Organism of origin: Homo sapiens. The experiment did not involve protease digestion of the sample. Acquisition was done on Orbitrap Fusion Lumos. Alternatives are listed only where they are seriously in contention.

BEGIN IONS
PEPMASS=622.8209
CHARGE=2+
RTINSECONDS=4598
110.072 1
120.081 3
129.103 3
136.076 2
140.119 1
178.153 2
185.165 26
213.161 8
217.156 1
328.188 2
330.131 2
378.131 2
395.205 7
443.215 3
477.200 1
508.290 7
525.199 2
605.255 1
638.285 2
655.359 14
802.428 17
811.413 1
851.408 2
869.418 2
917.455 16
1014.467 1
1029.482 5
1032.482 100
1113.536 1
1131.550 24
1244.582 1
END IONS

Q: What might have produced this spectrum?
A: IVDDFFIGRY, 0.99

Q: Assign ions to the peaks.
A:
y3	395.205
y4	508.290
y5	655.359
y6	802.428
y7	917.455
y8	1032.482
y9	1131.550
b2	213.161
b3	328.188
b4	443.215
y8-18	1014.467
y9-18	1113.536
a2	185.165
VDD internal	330.131
DDF internal	378.131
VDDF internal	477.200
DDFF internal	525.199
imm. F	120.081
imm. Y	136.076